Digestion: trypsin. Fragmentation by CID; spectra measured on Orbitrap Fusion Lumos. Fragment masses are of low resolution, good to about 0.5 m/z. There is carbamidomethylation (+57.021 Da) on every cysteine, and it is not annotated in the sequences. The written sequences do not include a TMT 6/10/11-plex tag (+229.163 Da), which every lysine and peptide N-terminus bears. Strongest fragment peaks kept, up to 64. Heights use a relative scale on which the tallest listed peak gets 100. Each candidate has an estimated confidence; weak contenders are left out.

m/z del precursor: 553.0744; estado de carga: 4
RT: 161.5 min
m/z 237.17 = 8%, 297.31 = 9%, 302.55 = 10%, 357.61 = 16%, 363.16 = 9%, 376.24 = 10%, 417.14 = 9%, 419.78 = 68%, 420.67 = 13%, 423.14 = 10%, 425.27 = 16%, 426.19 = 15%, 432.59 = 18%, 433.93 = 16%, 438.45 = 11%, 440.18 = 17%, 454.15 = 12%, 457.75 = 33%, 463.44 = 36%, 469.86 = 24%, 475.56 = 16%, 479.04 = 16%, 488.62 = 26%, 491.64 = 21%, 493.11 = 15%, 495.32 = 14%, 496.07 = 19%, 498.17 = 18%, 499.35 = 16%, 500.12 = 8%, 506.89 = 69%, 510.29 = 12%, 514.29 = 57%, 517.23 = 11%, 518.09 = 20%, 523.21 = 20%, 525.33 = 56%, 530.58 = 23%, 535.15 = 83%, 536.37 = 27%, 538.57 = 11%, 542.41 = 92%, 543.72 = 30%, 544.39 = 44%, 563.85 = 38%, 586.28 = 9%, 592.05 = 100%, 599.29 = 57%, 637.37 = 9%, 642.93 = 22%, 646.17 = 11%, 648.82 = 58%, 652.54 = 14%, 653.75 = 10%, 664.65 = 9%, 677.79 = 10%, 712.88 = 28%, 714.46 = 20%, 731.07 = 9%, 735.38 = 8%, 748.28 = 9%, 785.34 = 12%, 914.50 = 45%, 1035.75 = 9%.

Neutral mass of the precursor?
Multiplying (m/z − 1.00728) by 4 gives a neutral mass of 2208.268 Da.

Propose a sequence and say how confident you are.
  LEEIAELVASSLPSPLRR [0.99]

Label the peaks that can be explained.
419.78,y7^2
463.44,y8^2
506.89,y9^2
542.41,y10^2
592.05,y11^2
599.29,b9^2
642.93,b10^2
648.82,y12^2
712.88,y13^2
714.46,b4
785.34,b5
914.50,b6

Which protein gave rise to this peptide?
Serine/threonine-protein phosphatase 4 regulatory subunit 3A (PPP4R3A, Q6IN85), residues 140 to 157.

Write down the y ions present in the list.
y7, y8, y9, y10, y11, y12 and y13.

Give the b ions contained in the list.
b4, b5, b6, b9 and b10.

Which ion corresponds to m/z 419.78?
You are looking at y7^2 at m/z 419.78, which corresponds to the last 7 residues (LPSPLRR), charge 2+.